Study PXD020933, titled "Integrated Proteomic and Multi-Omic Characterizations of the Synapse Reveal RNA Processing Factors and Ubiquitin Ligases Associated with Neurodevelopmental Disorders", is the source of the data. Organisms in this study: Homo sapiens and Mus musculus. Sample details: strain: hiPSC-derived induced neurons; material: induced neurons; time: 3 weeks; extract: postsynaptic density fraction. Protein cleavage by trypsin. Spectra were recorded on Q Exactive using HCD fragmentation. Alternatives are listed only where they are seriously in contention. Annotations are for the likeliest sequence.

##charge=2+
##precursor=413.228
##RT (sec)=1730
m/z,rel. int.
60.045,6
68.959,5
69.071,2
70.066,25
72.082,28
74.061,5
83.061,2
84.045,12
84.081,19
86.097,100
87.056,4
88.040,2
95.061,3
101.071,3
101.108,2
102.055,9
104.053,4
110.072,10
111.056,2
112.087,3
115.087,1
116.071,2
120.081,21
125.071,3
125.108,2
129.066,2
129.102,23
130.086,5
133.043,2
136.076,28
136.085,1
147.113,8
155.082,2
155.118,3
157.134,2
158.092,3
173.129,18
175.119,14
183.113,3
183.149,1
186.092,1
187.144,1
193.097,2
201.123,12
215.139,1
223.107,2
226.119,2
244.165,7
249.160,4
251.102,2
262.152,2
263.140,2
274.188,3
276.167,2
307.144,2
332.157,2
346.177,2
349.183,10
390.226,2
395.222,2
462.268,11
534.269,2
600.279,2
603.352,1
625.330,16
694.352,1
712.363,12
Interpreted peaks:
175.119: y1
262.152: y2
349.183: y3
462.268: y4
625.330: y5
712.363: y6
201.123: b2
158.092: y1-NH3
332.157: y3-NH3
694.352: y6-H2O
183.113: b2-H2O
346.177: b3-H2O
173.129: a2
223.107: int(SY-CO)
251.102: int(SY)
60.045: immonium S
86.097: immonium L/I
112.087: immonium R-NH3
136.076: immonium Y
Matches: {"LSYLSSR": "99%"}
PTMs: none; Chemical formula: C36H60N10O12; Theoretical neutral mass: 824.4392 Da; Backbone bonds with an ion: 6 of 6; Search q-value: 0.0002; Measured neutral mass: 824.441 Da